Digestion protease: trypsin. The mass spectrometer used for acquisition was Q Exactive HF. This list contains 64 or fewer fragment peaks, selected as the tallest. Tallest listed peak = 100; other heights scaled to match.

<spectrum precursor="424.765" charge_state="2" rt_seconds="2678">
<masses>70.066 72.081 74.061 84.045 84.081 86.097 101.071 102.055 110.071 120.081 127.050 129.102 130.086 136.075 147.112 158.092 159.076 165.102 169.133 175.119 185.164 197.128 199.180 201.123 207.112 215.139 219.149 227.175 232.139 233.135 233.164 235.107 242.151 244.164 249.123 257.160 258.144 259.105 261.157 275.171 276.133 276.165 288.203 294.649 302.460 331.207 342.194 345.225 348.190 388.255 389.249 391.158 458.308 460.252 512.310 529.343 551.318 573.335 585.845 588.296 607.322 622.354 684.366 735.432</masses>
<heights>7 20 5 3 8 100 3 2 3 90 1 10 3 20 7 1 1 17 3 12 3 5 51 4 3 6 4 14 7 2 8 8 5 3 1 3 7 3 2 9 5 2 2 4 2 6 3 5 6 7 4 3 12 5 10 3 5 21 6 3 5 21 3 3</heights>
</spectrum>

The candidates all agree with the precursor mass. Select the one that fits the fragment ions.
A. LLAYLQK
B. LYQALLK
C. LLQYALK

Pick A, LLAYLQK.

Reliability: very strong
Peak identities:
84.045	immonium Q-NH3
84.081	immonium K-NH3
86.097	immonium L/I
101.071	immonium Q
129.102	y1-H2O
130.086	y1-NH3
136.075	immonium Y
147.112	y1
199.180	a2
207.112	internal AY-CO
227.175	b2
235.107	internal AY
242.151	internal LQ
257.160	y2-H2O
258.144	y2-NH3
275.171	y2
276.165	y4^2+
348.190	internal LAY
388.255	y3
551.318	y4
622.354	y5
735.432	y6
Probable co-eluting peptide: FQDLIGR, charge 2, m/z 424.74; its peaks: y1 175.119, y2 232.139, b2 276.133, y3 345.225, b3 391.158, y4 458.308, y5 573.335